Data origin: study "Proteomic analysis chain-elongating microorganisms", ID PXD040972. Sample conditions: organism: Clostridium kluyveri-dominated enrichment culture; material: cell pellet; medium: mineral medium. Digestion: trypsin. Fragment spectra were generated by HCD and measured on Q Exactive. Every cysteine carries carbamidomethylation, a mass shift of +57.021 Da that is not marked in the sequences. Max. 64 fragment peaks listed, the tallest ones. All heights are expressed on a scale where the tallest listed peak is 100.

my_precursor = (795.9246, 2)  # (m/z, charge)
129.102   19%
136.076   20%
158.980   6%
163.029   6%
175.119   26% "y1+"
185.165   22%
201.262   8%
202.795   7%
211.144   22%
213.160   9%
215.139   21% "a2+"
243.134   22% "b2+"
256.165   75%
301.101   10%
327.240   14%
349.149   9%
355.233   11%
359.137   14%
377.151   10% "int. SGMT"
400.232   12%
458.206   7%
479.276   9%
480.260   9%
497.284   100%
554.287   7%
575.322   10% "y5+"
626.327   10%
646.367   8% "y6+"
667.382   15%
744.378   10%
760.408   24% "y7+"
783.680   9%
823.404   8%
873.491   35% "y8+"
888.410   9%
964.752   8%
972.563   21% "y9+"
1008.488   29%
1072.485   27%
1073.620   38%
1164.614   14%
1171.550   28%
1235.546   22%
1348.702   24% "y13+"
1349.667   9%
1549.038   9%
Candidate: IESGMTVLNANTGKR (fairly confident)
Chemical formula: C65H115N21O23S
Monoisotopic mass: 1589.8195 Da
Error: +9.5 ppm
Observed mass: 1589.835 Da
Specificity: one end was not made by the enzyme
Stretches of unproven order: I1-E2, S3-T6, N11-K14